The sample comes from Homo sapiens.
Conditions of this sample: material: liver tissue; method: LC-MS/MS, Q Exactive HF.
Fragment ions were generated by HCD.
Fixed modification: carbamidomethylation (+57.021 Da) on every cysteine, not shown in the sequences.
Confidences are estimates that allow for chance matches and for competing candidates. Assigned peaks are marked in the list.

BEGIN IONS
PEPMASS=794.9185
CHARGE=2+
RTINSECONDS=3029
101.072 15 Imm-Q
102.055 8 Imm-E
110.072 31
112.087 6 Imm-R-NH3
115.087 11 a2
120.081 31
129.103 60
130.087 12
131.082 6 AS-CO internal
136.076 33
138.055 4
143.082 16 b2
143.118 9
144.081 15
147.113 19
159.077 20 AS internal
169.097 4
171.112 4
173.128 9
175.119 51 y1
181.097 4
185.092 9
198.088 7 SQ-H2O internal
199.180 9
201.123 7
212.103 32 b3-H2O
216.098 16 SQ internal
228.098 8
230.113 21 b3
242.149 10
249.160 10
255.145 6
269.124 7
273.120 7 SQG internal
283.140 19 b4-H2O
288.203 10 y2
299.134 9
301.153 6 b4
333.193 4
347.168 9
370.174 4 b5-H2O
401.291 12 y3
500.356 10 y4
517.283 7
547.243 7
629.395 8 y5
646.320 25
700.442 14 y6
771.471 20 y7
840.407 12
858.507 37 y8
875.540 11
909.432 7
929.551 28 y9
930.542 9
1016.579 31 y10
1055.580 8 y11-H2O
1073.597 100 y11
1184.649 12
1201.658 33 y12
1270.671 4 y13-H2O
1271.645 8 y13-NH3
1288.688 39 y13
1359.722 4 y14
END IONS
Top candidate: AASASQGSASAAEVLLR
Probability correct: 99%
Formula: C65H113N21O25; Calculated monoisotopic mass: 1587.8216 Da; Error: +0.5 ppm; Matched intensity: 60%; Backbone bonds with an ion: 15 of 16